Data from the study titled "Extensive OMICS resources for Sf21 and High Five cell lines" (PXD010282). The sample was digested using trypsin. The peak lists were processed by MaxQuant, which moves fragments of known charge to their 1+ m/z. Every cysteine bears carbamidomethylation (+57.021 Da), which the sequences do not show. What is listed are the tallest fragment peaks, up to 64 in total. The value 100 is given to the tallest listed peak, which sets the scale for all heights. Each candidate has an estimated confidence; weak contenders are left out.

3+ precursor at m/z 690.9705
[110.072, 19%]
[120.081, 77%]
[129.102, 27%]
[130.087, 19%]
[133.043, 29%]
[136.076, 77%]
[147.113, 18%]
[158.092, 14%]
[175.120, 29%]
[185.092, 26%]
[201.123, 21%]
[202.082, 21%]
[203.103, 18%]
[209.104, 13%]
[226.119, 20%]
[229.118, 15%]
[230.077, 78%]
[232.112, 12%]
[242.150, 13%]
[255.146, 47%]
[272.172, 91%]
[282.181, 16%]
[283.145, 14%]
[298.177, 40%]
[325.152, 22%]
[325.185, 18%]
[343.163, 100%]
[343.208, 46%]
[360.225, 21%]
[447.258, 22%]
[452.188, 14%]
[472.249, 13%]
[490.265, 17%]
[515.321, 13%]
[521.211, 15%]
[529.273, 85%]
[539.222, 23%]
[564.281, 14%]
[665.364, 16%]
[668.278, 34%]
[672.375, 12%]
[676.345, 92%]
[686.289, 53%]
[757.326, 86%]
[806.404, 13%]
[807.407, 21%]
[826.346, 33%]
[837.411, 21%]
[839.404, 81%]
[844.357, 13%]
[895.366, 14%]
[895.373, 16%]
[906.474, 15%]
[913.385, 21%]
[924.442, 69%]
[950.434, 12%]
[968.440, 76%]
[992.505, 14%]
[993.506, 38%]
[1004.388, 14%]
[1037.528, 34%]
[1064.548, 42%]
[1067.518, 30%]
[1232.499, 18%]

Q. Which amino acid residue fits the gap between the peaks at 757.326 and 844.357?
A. Difference 87.031, in line with serine (S) (residue mass 87.032).

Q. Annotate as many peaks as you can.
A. 175.120 -> y_1 | 272.172 -> y_2 | 343.208 -> y_3 | 472.249 -> y_4 | 529.273 -> y_5 | 676.345 -> y_6 | 839.404 -> y_7 | 968.440 -> y_8 | 1067.518 -> y_9 | 209.104 -> b_2 | 452.188 -> b_4 | 539.222 -> b_5 | 686.289 -> b_6 | 757.326 -> b_7 | 844.357 -> b_8 | 1004.388 -> b_9 | 1232.499 -> b_11 | 158.092 -> y_1-NH3 | 255.146 -> y_2-NH3 | 950.434 -> y_8-H2O | 521.211 -> b_5-H2O | 668.278 -> b_6-H2O | 826.346 -> b_8-H2O | 201.123 -> int. VE-CO | 229.118 -> int. VE | 110.072 -> immonium H | 120.081 -> immonium F | 133.043 -> immonium C(cam) | 136.076 -> immonium Y

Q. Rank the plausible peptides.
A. HAQDSFASCVEYFGEAPR
Assignment confidence: secure
Close rivals: nothing close

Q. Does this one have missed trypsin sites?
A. No missed sites.

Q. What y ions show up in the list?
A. y1, y2, y3, y4, y5, y6, y7, y8 and y9.

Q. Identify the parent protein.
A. Formin-like protein isoform X1 (LOC118268827, A0A9R0EJM8, Spodoptera frugiperda), residues 938 to 955; number of other genes with the same peptide: 2.

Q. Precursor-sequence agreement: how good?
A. The error is -0.2 ppm relative to the theoretical m/z of 690.9707.